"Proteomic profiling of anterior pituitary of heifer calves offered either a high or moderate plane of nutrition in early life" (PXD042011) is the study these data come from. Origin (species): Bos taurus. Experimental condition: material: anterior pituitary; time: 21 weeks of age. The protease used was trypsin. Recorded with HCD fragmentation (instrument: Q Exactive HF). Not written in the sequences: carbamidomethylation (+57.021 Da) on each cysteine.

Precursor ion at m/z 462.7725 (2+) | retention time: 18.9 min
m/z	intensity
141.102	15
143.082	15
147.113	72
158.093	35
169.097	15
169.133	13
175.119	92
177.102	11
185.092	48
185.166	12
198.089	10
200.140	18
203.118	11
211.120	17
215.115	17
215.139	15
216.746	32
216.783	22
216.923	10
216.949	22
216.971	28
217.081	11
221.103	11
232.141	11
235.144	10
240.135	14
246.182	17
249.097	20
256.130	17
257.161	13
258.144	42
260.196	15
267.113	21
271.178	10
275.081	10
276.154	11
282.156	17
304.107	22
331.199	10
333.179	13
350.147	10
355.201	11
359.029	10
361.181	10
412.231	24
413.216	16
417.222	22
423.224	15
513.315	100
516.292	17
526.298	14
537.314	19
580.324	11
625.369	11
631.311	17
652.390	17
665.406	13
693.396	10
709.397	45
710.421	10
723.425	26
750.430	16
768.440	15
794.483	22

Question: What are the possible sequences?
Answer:
1. (ac)-AAARPALGR | 0.99

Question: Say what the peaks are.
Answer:
y5 513.32
y1 175.12
b2 185.09
y1-NH3 158.09
y7-NH3 723.43
b4 412.23
b3 256.13
y2-NH3 215.12
y6-NH3 652.39
b8 750.43
y5^2+ 257.16
y2 232.14
b6 580.32